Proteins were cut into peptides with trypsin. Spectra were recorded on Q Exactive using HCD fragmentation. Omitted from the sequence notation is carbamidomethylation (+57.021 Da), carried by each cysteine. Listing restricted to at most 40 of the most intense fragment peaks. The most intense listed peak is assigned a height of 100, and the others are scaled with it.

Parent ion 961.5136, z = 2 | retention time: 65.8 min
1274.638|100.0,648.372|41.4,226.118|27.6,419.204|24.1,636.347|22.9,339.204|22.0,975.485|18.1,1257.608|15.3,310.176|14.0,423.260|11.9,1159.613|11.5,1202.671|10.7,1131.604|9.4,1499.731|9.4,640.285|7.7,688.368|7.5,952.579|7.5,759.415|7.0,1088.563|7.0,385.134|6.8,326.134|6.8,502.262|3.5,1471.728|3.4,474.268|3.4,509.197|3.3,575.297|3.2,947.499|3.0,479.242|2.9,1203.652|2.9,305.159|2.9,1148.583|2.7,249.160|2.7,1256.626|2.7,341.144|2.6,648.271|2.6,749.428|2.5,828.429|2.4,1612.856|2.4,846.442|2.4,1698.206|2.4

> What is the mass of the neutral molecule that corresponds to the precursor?
Multiplying (m/z − 1.00728) by 2 gives a neutral mass of 1921.013 Da.

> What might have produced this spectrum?
RFDGVLASELADPQLYK
Match confidence: 90%

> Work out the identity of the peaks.
226.118 internal PQ | 310.176 y2 | 339.204 internal PQL | 341.144 internal DPQ | 419.204 b3 | 423.260 y3 | 474.268 y8++ | 479.242 b9-H2O++ | 575.297 b5 | 648.372 y5 | 688.368 b6 | 759.415 b7 | 828.429 b8-H2O | 846.442 b8 | 947.499 a9 | 975.485 b9 | 1088.563 b10 | 1159.613 b11 | 1256.626 b12-H2O | 1257.608 b12-NH3 | 1274.638 b12 | 1499.731 b14 | 1612.856 b15

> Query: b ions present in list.
b3, b5, b6, b7, b8, b9, b10, b11, b12, b14 and b15.

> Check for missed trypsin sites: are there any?
Yes: after R1 (1 in all).